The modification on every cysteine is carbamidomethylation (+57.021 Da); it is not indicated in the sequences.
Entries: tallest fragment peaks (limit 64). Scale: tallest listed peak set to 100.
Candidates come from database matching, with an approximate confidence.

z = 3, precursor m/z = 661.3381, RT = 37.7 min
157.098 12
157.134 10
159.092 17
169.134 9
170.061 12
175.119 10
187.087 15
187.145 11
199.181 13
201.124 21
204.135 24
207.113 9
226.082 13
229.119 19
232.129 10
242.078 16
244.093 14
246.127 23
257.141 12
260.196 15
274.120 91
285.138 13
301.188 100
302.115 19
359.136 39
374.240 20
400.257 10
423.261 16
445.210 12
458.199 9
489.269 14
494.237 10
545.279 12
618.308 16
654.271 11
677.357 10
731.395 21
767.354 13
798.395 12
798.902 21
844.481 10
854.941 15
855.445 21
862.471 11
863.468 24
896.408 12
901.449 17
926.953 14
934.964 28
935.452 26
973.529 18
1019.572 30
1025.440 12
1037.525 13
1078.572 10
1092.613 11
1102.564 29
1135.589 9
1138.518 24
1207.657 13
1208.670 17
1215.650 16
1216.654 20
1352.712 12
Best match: ICINEHIEEIIEDNLK
Match probability: 99%
Other contenders: n/a
Modifications: only the fixed ones
Monoisotopic mass: 1980.9826 Da
Mass error: +5.0 ppm
Share of listed intensity explained: 38%
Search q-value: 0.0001
Stretches of unproven order: N4-E5, L15-K16
Peak labels:
mz,ion
246.127,a(2)
260.196,y(2)
274.120,b(2)
374.240,y(3)
489.269,y(4)
494.237,internal INEH
618.308,y(5)
731.395,y(6)
767.354,b(6)
798.395,y(13)²⁺
798.902,y(13)²⁺ 13C
844.481,y(7)
854.941,y(14)²⁺
855.445,y(14)²⁺ 13C
934.964,y(15)²⁺
973.529,y(8)
1102.564,y(9)
1138.518,b(9)
1215.650,y(10)
1216.654,y(10) 13C
1352.712,y(11)
Likely also present: DWGVDVFTVPGK (2+), giving y(2) 204.135, y(3) 301.188, b(2) 302.115, b(3) 359.136, y(4) 400.257, y(8) 862.471

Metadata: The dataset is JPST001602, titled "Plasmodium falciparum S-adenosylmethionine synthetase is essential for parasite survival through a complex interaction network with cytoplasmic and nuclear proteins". Sample conditions: organism: Plasmodium falciparum; strain: NF54; extract: streptavidin pull-down of biotinylated proteins; method: nanoLC-MS/MS Orbitrap Exploris 480 DDA positive mode. The proteins were cleaved with trypsin. Fragmentation was carried out by HCD.